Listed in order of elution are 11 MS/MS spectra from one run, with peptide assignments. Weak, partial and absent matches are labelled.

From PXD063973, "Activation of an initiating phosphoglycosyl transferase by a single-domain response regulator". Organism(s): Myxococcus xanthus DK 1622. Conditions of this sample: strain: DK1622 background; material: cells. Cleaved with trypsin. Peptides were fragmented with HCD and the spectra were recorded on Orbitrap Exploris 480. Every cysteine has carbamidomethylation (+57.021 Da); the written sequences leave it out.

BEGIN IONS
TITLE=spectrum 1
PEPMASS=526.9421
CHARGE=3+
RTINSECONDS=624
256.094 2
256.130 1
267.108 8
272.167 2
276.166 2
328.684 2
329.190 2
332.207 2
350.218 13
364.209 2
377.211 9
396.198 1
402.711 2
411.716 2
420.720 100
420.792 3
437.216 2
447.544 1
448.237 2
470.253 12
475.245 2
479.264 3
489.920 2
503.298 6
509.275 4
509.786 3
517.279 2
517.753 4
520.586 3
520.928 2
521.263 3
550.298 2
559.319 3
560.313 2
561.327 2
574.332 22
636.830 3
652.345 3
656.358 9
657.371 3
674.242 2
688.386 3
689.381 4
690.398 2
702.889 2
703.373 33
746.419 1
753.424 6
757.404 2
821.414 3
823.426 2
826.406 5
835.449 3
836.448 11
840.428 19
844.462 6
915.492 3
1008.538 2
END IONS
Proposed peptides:
1. SSGPNKPSAPPPVESK (moderate, 70%)
2. something unlisted (very weak, 30%)
Precursor neutral mass: 1577.804 Da
Fragment matches:
377.211: y7++
656.358: y6
753.424: y7
826.406: b9
559.319: y5
521.263: parent-NH3+++
328.684: y6++
1008.538: y10
560.313: y11-NH3++
702.889: y14++

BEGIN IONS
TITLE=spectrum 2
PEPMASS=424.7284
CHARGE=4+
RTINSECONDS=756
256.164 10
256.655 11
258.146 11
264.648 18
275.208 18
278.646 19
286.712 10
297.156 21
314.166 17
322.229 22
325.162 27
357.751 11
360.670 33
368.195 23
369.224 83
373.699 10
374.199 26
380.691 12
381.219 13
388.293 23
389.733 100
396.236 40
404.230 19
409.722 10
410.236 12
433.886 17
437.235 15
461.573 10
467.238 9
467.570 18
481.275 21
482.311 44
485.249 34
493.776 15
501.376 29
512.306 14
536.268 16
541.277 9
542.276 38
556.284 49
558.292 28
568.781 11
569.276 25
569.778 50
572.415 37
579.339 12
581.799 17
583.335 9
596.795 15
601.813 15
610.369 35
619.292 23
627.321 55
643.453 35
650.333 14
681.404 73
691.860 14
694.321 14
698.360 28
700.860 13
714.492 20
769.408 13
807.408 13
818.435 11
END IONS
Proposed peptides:
1. VT[Dehydrated]ITHSSGLAKDEVEK (very weak, 20%)
2. VTIT[Dehydrated]HSSGLAKDEVEK (very weak, 15%)
3. something unlisted (moderate, 65%)
Same sequence; the site is what is uncertain.
Precursor neutral mass: 1694.884 Da
Fragment matches (first sequence):
374.199: y6++
619.292: y5
467.570: y13+++
433.886: y12+++
581.799: y11++
650.333: y12++
691.860: y13-H2O++
700.860: y13++
818.435: y7
258.146: y2-H2O
409.722: y7++

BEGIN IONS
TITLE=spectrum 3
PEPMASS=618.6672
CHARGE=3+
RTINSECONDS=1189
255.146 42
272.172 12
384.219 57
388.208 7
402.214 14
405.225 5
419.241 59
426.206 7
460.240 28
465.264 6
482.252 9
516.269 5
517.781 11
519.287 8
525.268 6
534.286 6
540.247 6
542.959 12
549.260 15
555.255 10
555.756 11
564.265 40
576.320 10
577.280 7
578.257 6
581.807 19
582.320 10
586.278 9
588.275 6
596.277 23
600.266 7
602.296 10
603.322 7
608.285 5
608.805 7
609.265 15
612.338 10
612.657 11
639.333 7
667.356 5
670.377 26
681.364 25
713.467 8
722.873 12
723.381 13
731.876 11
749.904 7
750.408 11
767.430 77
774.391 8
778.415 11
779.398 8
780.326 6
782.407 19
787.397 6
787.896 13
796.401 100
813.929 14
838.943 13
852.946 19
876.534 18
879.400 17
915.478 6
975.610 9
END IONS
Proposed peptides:
1. GAVAGHN[Deamidated]DGVVYIRPSIK (strong, 90%)
Monoisotopic mass: 1852.9795 Da | Bonds covered: 9 of 17 | Precursor neutral mass: 1852.980 Da
Fragment matches:
681.364: y12++
876.534: y7
879.400: b10
813.929: y15++
542.959: y15+++
778.415: y14++
750.408: y13++ 13C
612.657: parent-H2O+++
975.610: y8
713.467: y6
749.904: y13++
780.326: b9
608.285: b7

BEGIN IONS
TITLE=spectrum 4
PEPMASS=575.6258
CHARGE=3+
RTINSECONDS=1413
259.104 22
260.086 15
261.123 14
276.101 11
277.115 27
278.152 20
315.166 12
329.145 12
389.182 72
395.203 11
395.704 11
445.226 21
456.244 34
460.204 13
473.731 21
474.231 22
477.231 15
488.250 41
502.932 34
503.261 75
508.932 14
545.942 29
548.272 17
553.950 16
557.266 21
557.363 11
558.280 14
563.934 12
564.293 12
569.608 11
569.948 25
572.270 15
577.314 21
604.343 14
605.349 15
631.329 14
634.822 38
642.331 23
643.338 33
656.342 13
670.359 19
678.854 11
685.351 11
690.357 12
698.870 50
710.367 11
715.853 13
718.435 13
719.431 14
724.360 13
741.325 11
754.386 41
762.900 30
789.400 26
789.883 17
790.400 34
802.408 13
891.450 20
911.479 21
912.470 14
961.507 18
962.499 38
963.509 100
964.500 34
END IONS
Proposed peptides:
1. AEQKDLESFK[Methyl]AWMK (strong, 85%)
2. something unlisted (very weak, 15%)
Monoisotopic mass: 1723.8603 Da | Bonds covered: 9 of 13 | Precursor neutral mass: 1723.856 Da
Fragment matches:
698.870: y11++
754.386: y12-NH3++
634.822: y10++
456.244: y7++
762.900: y12++
569.948: parent-NH3+++
911.479: y7
577.314: y9++
278.152: y2
789.883: b13++
572.270: b5
508.932: y12+++
261.123: y2-NH3
631.329: b11++
724.360: b12++
715.853: b12-NH3++
690.357: y11-NH3++
329.145: b3
685.351: b6

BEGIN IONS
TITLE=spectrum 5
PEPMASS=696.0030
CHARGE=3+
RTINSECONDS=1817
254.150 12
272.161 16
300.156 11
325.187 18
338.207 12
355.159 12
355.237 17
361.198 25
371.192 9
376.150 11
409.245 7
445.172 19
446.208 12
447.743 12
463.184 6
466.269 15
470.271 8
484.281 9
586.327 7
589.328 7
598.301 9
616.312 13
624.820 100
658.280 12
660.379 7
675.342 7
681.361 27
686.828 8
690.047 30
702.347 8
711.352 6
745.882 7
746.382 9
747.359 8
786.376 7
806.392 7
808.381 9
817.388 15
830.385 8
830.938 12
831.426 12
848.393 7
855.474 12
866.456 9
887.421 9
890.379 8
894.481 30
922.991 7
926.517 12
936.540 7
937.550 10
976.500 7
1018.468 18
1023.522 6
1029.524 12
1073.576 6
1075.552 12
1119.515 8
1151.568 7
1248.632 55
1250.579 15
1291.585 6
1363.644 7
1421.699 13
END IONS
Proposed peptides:
1. VATACLMTKPGGFSPDYSAL (strong, 90%)
Monoisotopic mass: 2084.9911 Da | Bonds covered: 7 of 19 | Precursor neutral mass: 2084.987 Da
Fragment matches:
325.187: b4-H2O
272.161: b3
817.388: b16++
616.312: b6
1421.699: b14
254.150: b3-H2O
808.381: b16-H2O++
598.301: b6-H2O
830.385: b8-H2O
702.347: b14-H2O++
747.359: b7
976.500: b9
848.393: b8
711.352: b14++

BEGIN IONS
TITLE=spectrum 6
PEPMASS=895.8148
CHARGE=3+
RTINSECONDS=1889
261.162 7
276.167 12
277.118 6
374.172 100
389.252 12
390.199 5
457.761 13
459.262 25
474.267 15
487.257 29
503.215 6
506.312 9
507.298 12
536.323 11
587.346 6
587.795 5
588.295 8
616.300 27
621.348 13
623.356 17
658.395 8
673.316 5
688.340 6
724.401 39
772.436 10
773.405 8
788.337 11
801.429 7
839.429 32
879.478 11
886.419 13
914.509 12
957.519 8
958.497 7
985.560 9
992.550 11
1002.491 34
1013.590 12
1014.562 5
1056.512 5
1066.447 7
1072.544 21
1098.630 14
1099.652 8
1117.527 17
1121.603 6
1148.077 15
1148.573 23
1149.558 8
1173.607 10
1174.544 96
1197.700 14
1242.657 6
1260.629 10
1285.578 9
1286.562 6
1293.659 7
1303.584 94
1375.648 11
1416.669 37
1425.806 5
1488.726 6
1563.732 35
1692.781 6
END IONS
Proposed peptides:
1. ALPGAPHEVLLVLDSTN[Deamidated]GQNAIQQAK (strong, 90%)
Monoisotopic mass: 2684.4133 Da | Bonds covered: 14 of 25 | Precursor neutral mass: 2684.423 Da
Fragment matches:
1072.544: y10
474.267: y4
1197.700: b12
1098.630: b11
507.298: b6
1375.648: y13
772.436: y7
1173.607: y11
1260.629: y12
985.560: b10
957.519: y9
773.405: b8
658.395: y6
1488.726: y14
587.346: y5
688.340: y13++
1242.657: y24-NH3++
1425.806: b14

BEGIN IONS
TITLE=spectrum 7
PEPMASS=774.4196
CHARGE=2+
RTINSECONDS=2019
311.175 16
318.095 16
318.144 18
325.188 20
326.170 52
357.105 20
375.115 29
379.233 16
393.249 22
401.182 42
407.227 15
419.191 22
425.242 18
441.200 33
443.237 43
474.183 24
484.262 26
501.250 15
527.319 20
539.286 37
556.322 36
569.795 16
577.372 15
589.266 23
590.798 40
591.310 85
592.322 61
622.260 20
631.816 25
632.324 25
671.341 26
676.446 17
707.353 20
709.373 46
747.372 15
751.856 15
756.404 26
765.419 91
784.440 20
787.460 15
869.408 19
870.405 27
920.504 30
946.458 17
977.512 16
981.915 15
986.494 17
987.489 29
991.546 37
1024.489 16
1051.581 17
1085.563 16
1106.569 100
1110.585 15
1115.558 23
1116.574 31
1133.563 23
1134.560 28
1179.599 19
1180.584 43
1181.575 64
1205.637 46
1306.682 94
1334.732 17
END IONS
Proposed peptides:
1. QLTVDADEVALFVK (very strong, 99%)
Monoisotopic mass: 1546.8243 Da | Bonds covered: 8 of 13 | Precursor neutral mass: 1546.825 Da
Fragment matches:
1106.569: y10
1306.682: y12
765.419: parent-H2O++
326.170: b3-NH3
1205.637: y11
539.286: b5-H2O
991.546: y9
920.504: y8
393.249: y3
325.188: b3-H2O
425.242: b4-NH3
676.446: y6
1024.489: b10-H2O
787.460: y7-H2O
577.372: y5

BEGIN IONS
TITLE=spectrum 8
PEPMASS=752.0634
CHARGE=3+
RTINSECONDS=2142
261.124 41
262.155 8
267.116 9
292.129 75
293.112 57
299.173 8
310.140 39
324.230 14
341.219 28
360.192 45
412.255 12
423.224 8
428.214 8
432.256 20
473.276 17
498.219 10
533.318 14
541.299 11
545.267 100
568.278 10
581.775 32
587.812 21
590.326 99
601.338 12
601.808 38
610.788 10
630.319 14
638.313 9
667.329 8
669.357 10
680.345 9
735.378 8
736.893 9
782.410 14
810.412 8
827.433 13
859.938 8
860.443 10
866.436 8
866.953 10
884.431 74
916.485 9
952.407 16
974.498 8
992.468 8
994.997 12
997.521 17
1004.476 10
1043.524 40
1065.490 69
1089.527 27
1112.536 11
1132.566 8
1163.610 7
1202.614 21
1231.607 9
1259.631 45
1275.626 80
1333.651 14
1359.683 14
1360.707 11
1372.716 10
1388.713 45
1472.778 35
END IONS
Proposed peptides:
1. INLAEQGYDLNKIPYVIQY (very strong, 99%)
Monoisotopic mass: 2253.1681 Da | Bonds covered: 11 of 18 | Precursor neutral mass: 2253.168 Da
Fragment matches:
292.129: y2-H2O
293.112: y2-NH3
310.140: y2
1472.778: b13
341.219: b3
782.410: y6
1359.683: b12
412.255: b4
541.299: b5
866.953: b15++
669.357: b6
1004.476: b9
916.485: b16++
680.345: b12++
1231.607: b11
736.893: b13++
423.224: y3

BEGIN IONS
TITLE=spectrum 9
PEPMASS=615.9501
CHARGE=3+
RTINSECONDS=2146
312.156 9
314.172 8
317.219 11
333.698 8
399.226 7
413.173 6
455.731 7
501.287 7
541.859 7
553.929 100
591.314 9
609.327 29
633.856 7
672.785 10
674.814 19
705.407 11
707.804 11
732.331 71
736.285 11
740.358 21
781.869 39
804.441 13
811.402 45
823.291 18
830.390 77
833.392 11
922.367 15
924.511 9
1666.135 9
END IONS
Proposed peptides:
1. GEPVDGMDVLAMYEAVK + a sodium ion in place of a proton (+21.982 Da) (site open) (strong, 90%)
Precursor neutral mass: 1844.828 Da
Fragment matches:
553.929: y15+++
830.390: y15++
732.331: y13++
811.402: y7
781.869: y14++
609.327: y5
740.358: y6
674.814: y12++
823.291: b8
922.367: b9
317.219: y3
312.156: internal-PVD
591.314: y5-H2O

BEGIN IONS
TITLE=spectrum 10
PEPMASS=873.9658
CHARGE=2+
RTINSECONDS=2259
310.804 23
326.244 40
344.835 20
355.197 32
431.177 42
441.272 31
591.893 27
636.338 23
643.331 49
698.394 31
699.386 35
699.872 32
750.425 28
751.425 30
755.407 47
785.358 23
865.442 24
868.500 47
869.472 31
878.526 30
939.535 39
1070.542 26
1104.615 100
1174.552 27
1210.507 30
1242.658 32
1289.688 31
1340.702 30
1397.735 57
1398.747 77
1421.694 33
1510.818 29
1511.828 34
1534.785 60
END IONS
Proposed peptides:
1. VILDSDPEKPFVGLAF (very strong, 99%)
Monoisotopic mass: 1745.9240 Da | Bonds covered: 9 of 15 | Precursor neutral mass: 1745.917 Da
Fragment matches:
1104.615: y10
1398.747: b13 13C
1534.785: y14
1397.735: b13
643.331: b6
431.177: internal-LDSD
326.244: b3
1511.828: b14 13C
1421.694: y13
355.197: internal-PEK
441.272: b4
698.394: internal-PEKPFV
878.526: y8
1340.702: b12
1510.818: b14
750.425: y7

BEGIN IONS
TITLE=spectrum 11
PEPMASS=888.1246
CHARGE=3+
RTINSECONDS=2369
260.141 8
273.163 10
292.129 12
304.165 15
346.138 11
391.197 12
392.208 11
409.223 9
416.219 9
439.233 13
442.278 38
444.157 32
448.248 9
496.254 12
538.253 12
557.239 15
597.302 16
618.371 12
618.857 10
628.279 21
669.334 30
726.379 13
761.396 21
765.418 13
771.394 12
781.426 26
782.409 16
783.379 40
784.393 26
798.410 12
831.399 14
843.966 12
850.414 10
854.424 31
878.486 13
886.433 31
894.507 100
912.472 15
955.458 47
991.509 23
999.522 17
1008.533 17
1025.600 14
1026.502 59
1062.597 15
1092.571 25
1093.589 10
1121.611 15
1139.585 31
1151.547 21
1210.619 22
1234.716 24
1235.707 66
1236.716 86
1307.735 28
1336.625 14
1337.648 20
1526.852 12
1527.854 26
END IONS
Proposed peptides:
1. RPEDVALLPACDLALATAWTSAYR with an M+2 precursor (very strong, 99%)
Monoisotopic mass: 2659.3428 Da | Bonds covered: 13 of 23 | Precursor neutral mass: 2661.352 Da (M+2 peak)
Fragment matches:
894.507: b8
1026.502: y9
955.458: y8
783.379: y6
444.157: internal-PACD
854.424: y7
1139.585: y10
669.334: b12++
781.426: b7
1210.619: y11
628.279: internal-PACDLA
761.396: b14++
1337.648: b12
597.302: b5
557.239: internal-PACDL
1062.597: b10
496.254: y4
409.223: y3